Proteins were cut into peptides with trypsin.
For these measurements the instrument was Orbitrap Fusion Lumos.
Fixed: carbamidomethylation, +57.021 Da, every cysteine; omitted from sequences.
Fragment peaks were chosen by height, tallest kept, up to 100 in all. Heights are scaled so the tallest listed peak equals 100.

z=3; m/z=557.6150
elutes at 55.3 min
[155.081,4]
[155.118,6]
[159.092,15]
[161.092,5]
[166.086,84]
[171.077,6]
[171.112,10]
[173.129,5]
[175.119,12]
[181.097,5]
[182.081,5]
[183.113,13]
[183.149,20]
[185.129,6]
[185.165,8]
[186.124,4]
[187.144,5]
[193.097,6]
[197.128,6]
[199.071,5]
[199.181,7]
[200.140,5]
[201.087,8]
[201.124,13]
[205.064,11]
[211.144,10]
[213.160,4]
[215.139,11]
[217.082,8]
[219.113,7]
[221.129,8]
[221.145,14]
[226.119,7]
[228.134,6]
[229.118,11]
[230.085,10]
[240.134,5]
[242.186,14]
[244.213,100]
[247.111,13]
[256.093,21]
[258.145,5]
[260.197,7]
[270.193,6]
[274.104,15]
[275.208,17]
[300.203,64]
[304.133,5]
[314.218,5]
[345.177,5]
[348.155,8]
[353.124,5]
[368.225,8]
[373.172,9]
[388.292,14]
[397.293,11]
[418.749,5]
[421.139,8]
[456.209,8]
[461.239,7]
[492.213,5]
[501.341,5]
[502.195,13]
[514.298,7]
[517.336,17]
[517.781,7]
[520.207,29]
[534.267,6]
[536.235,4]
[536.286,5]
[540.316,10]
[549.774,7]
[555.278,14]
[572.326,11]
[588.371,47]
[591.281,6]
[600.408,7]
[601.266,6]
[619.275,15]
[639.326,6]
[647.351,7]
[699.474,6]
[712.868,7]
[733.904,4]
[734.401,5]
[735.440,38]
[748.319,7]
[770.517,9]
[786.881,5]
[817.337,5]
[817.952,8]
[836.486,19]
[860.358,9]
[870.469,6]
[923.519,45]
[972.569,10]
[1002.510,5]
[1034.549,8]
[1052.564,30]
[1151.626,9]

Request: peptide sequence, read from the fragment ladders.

The neutral mass is 1669.823 Da for the 3+ precursor at m/z 557.6150.

y ions: C-terminus first, starting mass water plus a proton (19.018):
y2 275.208: +256.190 = a mass that would fit K + K
y3 388.292: +113.084 = L/I
y4 517.336: +129.044 = E
y5 588.371: +71.035 = A
y6 735.440: +147.069 = F
y7 836.486: +101.046 = T
y8 923.519: +87.033 = S
y9 1052.564: +129.045 = E
y10 1151.626: +99.062 = V
Final y -> MH+: 519.20 = a stretch that the mass alone does not identify

The b ladder begins at 1.007 (a proton) and is read from the N-terminus:
b2 247.111: +246.104 = maybe M(+15.99) + V; order not shown
b3 304.133: +57.022 = G
b5 520.207: +216.074 = maybe D + T, or E + S; order not shown
b6 619.275: +99.068 = V
b7 748.319: +129.044 = E

What the steps support is [gap 246.104]G[gap 216.074]VESTFAEL[gap 256.190]; they leave the rest open. L stands for leucine or isoleucine, which have the same mass.

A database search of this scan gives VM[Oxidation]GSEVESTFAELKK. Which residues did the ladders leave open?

VM[Oxidation] accounts for the 246.104 gap (calc. 246.104).
SE accounts for the 216.074 gap (calc. 216.075).
KK accounts for the 256.190 gap (calc. 256.190).
Calculated mass 1669.823 Da; observed 1669.823 Da.

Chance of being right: 0.99
Interpreted peaks: 183.113 b2-CH4SO, 219.113 a2, 240.134 b3-CH4SO, 247.111 b2, 256.093 internal-GSE-H2O, 274.104 internal-GSE, 275.208 y2, 304.133 b3, 348.155 internal-FAE, 368.225 y6++, 373.172 internal-GSEV, 388.292 y3, 418.749 y7++, 421.139 internal-M[Oxidation]GSE, 456.209 b5-CH4SO, 461.239 internal-FAEL, 492.213 a5, 502.195 b5-H2O, 517.336 y4, 517.781 y9-H2O++, 520.207 b5, 536.286 precursor-CH4SO+++, 555.278 b6-CH4SO, 588.371 y5, 591.281 a6, 601.266 b6-H2O, 619.275 b6, 712.868 y13++, 735.440 y6, 748.319 b7, 817.337 b8-H2O, 836.486 y7, 923.519 y8, 1034.549 y9-H2O, 1052.564 y9, 1151.626 y10